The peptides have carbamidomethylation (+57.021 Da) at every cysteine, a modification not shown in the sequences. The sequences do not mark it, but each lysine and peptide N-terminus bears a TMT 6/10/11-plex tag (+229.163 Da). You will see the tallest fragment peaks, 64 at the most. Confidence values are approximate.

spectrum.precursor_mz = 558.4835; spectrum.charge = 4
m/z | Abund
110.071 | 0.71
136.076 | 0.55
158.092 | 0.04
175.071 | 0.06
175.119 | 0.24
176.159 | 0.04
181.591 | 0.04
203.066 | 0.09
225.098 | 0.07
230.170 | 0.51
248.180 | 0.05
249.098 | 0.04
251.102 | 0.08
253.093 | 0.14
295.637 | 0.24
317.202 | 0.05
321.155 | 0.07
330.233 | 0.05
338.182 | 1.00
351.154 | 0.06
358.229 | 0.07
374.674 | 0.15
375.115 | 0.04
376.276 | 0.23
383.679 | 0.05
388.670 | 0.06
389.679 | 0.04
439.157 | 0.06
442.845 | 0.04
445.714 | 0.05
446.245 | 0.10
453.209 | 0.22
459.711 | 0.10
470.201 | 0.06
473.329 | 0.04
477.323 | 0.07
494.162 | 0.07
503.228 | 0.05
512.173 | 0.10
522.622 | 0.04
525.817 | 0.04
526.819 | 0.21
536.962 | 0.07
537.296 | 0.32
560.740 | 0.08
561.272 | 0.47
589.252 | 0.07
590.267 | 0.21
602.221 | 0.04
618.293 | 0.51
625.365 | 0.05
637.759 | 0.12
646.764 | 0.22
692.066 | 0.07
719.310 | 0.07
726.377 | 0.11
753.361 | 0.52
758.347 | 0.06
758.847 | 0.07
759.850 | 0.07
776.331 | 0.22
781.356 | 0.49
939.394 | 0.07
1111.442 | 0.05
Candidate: SEDGYHSDGDYGEHDYR (confidence 99%)
Precursor error: +0.5 ppm
Interpreted peaks: 175.12: y1, 338.18: y2, 453.21: y3, 590.27: y4, 295.64: y4^2, 719.31: y5, 776.33: y6, 388.67: y6^2, 939.39: y7, 470.20: y7^2, 1111.44: y9, 317.20: b1, 446.25: b2, 561.27: b3, 618.29: b4, 781.36: b5, 459.71: b6^2, 503.23: b7^2, 560.74: b8^2, 589.25: b9^2, 646.76: b10^2, 158.09: y1-17, 321.16: y2-17, 351.15: y5-18^2, 637.76: b10-18^2, 753.36: a5, 175.07: internal SD-28, 203.07: internal SD, 225.10: internal HS, 253.09: internal HD, 375.12: internal SDGD, 439.16: internal GEHD, 110.07: imm H, 136.08: imm Y, 230.17: intact tag

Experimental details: The origin of the sample is Sus scrofa domesticus. The study compares lung proteomes of control pigs and pigs that breathed hydrogen sulfide, using this as a test case for MS2, SPS-MS3 and real-time-search MS3 acquisition of TMT-labelled peptides. All conditions are pooled in one TMT 11-plex, so each run holds a mix of control and H2S samples and differs only in acquisition method. Conditions of this sample: material: lung tissue; tmt mix: control and hydrogen sulfide inhalation lung samples; fraction: fraction 4. The proteins were cleaved with trypsin. Spectra were recorded on Orbitrap Fusion Lumos using HCD fragmentation.